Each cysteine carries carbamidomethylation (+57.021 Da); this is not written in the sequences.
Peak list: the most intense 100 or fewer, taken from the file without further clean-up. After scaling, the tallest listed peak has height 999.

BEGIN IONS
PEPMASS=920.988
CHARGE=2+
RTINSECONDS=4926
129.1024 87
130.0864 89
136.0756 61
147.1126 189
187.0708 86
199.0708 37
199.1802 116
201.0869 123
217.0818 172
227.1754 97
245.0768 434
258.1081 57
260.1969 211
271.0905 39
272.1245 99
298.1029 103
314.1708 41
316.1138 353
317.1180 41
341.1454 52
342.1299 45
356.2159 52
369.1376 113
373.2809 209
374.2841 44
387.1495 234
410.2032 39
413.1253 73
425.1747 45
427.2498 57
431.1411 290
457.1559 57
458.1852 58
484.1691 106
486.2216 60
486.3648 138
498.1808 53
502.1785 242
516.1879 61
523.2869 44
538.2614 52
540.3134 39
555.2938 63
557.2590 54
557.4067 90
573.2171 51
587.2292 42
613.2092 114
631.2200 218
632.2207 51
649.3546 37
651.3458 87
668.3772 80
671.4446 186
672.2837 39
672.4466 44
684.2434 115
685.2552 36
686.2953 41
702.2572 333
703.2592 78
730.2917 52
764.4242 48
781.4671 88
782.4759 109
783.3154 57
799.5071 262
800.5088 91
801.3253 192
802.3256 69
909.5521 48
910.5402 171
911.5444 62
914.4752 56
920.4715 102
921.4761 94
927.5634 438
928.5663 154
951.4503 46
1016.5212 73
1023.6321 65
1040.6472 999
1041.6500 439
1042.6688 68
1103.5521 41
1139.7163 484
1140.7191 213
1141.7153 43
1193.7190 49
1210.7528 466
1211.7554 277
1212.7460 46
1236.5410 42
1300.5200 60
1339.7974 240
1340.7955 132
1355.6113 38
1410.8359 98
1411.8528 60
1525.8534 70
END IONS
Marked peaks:
m/z 129.1024: y1-18
m/z 130.0864: y1-17
m/z 147.1126: y1
m/z 187.0708: internal AD
m/z 199.1802: internal LL-28
m/z 201.0869: internal EA
m/z 217.0818: a2
m/z 227.1754: internal LL
m/z 245.0768: b2
m/z 258.1081: internal ADA
m/z 260.1969: y2
m/z 272.1245: internal AEA
m/z 298.1029: b3-18
m/z 316.1138: b3
m/z 317.1180: b3 13C
m/z 373.2809: y3
m/z 374.2841: y3 13C
m/z 387.1495: internal EADA
m/z 431.1411: b4
m/z 484.1691: b5-18
m/z 486.3648: y4
m/z 502.1785: b5
m/z 557.4067: y5
m/z 613.2092: b6-18
m/z 631.2200: b6
m/z 632.2207: b6 13C
m/z 671.4446: y6
m/z 672.4466: y6 13C
m/z 684.2434: b7-18
m/z 702.2572: b7
m/z 703.2592: b7 13C
m/z 782.4759: y7-17
m/z 783.3154: b8-18
m/z 799.5071: y7
m/z 800.5088: y7 13C
m/z 801.3253: b8
m/z 802.3256: b8 13C
m/z 910.5402: y8-17
m/z 911.5444: y8-17 13C
m/z 927.5634: y8
m/z 928.5663: y8 13C
m/z 1040.6472: y9
m/z 1041.6500: y9 13C
m/z 1139.7163: y10
m/z 1140.7191: y10 13C
m/z 1141.7153: y10 13C2
m/z 1193.7190: y11-17
m/z 1210.7528: y11
m/z 1211.7554: y11 13C
m/z 1339.7974: y12
m/z 1340.7955: y12 13C
m/z 1355.6113: b13
m/z 1410.8359: y13
m/z 1525.8534: y14
Proposed sequence: DEADAEAVLQQNALLLK (confident)
Modifications: none; Bond coverage: 15 of 16; Observed mass: 1839.961 Da; Order not shown by the fragments: D1-E2

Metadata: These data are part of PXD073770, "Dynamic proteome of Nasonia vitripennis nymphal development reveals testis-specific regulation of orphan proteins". Taxonomy: Nasonia vitripennis. Protein digestion was performed with trypsin. Instrument for these spectra: Q Exactive HF.